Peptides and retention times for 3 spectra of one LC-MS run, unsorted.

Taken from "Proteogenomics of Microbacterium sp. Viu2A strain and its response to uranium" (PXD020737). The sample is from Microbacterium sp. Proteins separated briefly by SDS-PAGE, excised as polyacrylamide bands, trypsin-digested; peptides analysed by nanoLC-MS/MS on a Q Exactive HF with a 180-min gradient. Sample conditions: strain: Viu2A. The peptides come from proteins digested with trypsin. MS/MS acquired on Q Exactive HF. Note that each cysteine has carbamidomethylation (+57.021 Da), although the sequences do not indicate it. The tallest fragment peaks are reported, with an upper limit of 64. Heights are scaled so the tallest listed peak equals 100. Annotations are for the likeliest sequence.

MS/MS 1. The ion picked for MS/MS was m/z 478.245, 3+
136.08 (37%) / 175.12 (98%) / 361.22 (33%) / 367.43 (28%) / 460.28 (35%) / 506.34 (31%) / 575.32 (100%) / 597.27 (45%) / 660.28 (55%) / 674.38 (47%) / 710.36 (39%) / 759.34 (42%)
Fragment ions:
m/z 175.12: y1
m/z 361.22: y3
m/z 460.28: y4
m/z 575.32: y5
m/z 674.38: y6
m/z 660.28: b6
m/z 759.34: b7
Candidate: RMGADEVVDVSVR
Estimated confidence: 99%
Elution time: 50.9 minutes

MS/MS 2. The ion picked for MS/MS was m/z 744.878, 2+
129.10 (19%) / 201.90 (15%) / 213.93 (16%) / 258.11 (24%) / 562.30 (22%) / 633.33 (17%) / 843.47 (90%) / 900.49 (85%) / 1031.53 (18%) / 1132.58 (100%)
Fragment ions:
m/z 562.30: y5
m/z 633.33: y6
m/z 843.47: y8
m/z 900.49: y9
m/z 1031.53: y10
m/z 1132.58: y11
m/z 258.11: b3
Candidate: AEGVTMGPLASTAQR
Estimated confidence: 99%
Elution time: 57.0 minutes

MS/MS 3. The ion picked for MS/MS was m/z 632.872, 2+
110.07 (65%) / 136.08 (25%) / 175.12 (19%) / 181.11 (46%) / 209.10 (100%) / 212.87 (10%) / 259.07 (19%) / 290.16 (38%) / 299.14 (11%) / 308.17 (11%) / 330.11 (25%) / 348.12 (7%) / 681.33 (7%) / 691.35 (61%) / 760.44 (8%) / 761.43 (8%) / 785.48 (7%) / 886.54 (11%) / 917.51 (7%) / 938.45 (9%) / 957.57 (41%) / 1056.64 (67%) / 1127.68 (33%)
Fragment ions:
m/z 175.12: y1
m/z 886.54: y8
m/z 957.57: y9
m/z 1056.64: y10
m/z 1127.68: y11
m/z 209.10: b2
m/z 308.17: b3
m/z 290.16: b3-H2O
m/z 181.11: a2
m/z 110.07: imm H
Candidate: HAVATEALLLAR
Estimated confidence: 99%
Elution time: 63.2 minutes